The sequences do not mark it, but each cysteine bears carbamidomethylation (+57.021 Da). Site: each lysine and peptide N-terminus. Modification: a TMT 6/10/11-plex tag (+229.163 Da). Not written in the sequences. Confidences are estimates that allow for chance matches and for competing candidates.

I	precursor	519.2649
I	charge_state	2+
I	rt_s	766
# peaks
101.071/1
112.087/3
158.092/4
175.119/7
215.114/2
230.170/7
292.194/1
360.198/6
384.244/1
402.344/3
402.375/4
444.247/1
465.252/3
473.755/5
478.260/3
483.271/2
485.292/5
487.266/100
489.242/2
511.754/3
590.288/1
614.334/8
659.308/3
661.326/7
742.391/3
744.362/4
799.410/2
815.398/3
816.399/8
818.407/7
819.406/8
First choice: M[+15.9949]ATEQGR
Chance of being right: 90%
Other contenders: nothing close
Calculated mass: 1036.5174 Da
Error: -2.1 ppm
Matched intensity: 74%
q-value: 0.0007
Protein's organism: Rattus norvegicus
Peak assignments:
101.071: Imm-Q
112.087: Imm-R-17
158.092: y1-17
175.119: y1
215.114: y2-17
230.170: cleaved tag
360.198: y3
384.244: b2-64
485.292: b3-64
487.266: precursor-64^2
489.242: y4
590.288: y5
614.334: b4-64
661.326: y6
742.391: b5-64
799.410: b6-64

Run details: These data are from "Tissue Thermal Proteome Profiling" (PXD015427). Sample origin: Rattus norvegicus. Thermal proteome profiling is applied to tissues from animals dosed with the histone deacetylase inhibitor panobinostat, and to whole blood, to map proteome-wide thermal stability and organ-specific target and off-target engagement. Samples heated across a temperature range are multiplexed with TMT10 labels, so each run holds several temperature points. Heated tissue or blood lysates processed with modified SP3, trypsin digestion, TMT10 labelling; shotgun LC-MS/MS on Q Exactive and Orbitrap Fusion Lumos. Digestion enzyme: trypsin. Frag. method: HCD.